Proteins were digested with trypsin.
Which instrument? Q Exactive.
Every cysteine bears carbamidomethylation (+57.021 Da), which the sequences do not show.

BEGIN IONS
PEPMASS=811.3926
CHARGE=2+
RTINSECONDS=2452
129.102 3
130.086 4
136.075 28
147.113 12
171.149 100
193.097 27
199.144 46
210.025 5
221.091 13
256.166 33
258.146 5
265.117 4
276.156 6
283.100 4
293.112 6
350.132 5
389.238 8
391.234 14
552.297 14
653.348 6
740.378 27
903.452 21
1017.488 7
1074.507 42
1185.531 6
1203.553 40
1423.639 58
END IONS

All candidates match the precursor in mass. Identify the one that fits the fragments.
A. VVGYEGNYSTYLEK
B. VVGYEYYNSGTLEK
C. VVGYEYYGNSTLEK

Candidate A: VVGYEGNYSTYLEK. b and y ions matched to peaks: 13 for A, 8 for B and 8 for C.

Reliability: 99%
Explained peaks: y1-H2O = 129.102, y1-NH3 = 130.086, Imm-Y = 136.075, y1 = 147.113, a2 = 171.149, int. GY-CO = 193.097, b2 = 199.144, int. GY = 221.091, b3 = 256.166, y2-H2O = 258.146, int. TY = 265.117, y2 = 276.156, int. YE = 293.112, int. GYE = 350.132, y3 = 389.238, y4 = 552.297, y5 = 653.348, y6 = 740.378, y7 = 903.452, y8 = 1017.488, y9 = 1074.507, y10-H2O = 1185.531, y10 = 1203.553, y12 = 1423.639